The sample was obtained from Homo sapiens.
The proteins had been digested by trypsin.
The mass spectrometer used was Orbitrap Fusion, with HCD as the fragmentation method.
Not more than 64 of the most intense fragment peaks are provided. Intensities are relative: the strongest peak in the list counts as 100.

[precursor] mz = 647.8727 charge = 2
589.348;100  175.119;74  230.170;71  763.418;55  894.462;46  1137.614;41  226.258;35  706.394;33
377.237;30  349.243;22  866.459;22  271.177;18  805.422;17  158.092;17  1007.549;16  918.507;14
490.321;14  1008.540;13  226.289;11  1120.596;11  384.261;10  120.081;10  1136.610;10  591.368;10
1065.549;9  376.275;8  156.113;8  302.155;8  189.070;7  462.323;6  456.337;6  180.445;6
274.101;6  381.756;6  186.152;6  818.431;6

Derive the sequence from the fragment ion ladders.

Since the precursor at m/z 647.8727 has charge 2+, its neutral mass is 1293.731 Da.

y ladder as read from the C-terminus, with water plus a proton (19.018) as the base:
y1 175.119: +156.101 = R
y(n) 589.348: +414.229 = a gap that this step does not resolve
y(n) 805.422: +216.074 = maybe D + T, or E + S; order not shown
y(n) 918.507: +113.085 = L/I
Difference between MH+ and the last y ion: 376.23 = F with the terminal +229.16

Here is the b series, read from the N-terminus and starting from a proton (1.007):
b1 377.237: +376.230 = F with the terminal +229.16
b2 490.321: +113.084 = L/I
b3 591.368: +101.047 = T
b4 706.394: +115.026 = D
b5 763.418: +57.024 = G
b6 894.462: +131.044 = M
b7 1007.549: +113.087 = L/I
Delta (MH+ - H2O - last b): 269.18 = maybe L/I + R; order not shown

Across the two ladders, b 1007.549 to the complement of y 175.119: 113.08 = L/I

Peptide: (+229.16)-FLTDGMLLR | calculated mass: 1293.732 Da. The masses do not tell L from I, so that choice is not read from the ladders.

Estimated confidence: 0.99
Identified fragments: imm. F at 120.081, y1-NH3 at 158.092, y1 at 175.119, internal-GM at 189.070, whole tag at 230.170, y2-NH3 at 271.177, internal-TDG at 274.101, internal-GML at 302.155, a1 at 349.243, b1 at 377.237, y3-NH3 at 384.261, a2 at 462.323, b2 at 490.321, y5 at 589.348, b3 at 591.368, b4 at 706.394, b5 at 763.418, y7 at 805.422, a6 at 866.459, b6 at 894.462, y8 at 918.507, b7 at 1007.549